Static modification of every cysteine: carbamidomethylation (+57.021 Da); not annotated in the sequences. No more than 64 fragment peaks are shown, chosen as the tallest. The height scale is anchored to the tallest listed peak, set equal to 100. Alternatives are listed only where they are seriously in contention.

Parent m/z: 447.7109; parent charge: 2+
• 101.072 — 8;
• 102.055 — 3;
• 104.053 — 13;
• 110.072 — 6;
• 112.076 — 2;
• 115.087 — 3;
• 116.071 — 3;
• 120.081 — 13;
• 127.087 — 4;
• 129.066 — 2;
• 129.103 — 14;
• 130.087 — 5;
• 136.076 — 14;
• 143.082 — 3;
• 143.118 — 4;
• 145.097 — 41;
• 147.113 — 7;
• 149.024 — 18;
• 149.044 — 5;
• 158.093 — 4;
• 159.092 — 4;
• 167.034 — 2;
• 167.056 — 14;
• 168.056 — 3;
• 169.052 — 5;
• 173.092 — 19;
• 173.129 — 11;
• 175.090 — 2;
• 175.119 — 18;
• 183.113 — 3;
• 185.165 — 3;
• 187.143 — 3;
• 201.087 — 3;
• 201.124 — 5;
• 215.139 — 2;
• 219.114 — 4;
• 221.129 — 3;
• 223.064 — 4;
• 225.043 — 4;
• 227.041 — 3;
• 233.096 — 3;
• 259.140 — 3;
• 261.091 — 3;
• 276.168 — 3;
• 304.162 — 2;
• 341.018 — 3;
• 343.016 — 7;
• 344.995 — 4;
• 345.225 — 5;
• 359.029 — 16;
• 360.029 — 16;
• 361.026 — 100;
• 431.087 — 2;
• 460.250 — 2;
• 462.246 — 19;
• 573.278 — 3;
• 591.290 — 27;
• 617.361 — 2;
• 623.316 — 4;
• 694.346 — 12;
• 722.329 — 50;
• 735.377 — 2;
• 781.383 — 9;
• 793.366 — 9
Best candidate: TAMEWTR (very high, 99%)
Modified residues: none
Chemical formula: C38H59N11O12S
Precursor mass error: +0.8 ppm
Share of listed intensity explained: 36%
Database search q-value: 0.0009
Species: Trypanosoma brucei
What each peak is: [(102.055, "immonium E"), (104.053, "immonium M"), (145.097, "a2"), (158.093, "y1-NH3"), (159.092, "immonium W"), (173.092, "b2"), (175.119, "y1"), (259.140, "y2-NH3"), (276.168, "y2"), (462.246, "y3"), (573.278, "y4-H2O"), (591.290, "y4"), (722.329, "y5"), (793.366, "y6")]

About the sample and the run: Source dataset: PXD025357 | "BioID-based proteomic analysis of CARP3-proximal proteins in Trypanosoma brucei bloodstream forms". Sample species: Trypanosoma brucei. Sample conditions: material: cells; time: bloodstream form. For digestion, trypsin was used. Which instrument? Q Exactive. Charge deconvolution was applied to those fragments whose charge was readable.